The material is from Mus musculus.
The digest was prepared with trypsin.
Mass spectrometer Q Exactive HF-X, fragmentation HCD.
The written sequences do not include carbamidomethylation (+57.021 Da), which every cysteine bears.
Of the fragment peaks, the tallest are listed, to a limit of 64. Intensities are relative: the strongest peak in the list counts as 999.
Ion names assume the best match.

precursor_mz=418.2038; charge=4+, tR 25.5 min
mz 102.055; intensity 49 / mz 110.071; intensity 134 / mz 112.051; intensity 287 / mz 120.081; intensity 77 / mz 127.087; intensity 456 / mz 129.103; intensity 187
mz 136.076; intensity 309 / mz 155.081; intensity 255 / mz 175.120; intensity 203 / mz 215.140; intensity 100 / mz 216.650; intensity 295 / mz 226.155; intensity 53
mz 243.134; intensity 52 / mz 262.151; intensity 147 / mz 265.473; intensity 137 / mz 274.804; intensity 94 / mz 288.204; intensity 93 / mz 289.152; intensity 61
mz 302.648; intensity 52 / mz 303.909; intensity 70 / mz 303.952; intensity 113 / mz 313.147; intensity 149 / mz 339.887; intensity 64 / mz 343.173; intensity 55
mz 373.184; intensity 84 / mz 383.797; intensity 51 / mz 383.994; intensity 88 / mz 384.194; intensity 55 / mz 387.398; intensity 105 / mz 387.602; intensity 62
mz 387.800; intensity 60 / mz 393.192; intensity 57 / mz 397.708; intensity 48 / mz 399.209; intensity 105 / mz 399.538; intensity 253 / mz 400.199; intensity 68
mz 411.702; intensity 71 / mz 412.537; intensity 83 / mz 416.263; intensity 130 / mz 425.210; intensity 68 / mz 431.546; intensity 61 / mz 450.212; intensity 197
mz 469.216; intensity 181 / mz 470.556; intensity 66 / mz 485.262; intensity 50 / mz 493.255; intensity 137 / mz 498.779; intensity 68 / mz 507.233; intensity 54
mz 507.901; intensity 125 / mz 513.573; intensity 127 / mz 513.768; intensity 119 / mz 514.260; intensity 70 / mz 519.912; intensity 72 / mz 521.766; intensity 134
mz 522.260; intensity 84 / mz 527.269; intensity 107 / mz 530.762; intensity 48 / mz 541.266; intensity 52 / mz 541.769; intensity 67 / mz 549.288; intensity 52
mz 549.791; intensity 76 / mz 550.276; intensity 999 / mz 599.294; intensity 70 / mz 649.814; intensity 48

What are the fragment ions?
175.120 = y1 +R, 399.209 = y3 +SH, 527.269 = y4 +Q, 530.762 = y8^2, 599.294 = y9^2 +H, 649.814 = y10^2 +T, 243.134 = b2 +LE, 393.192 = y6-H2O^2, 521.766 = y8-H2O^2, 425.210 = b7-H2O^2, 215.140 = a2, 102.055 = E immonium, 110.071 = H immonium, 120.081 = F immonium

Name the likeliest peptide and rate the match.
* LEETHKEFEQSHR [confident]

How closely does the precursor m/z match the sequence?
Error in ppm: +0.3 (calculated m/z 418.2037).

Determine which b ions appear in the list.
b2.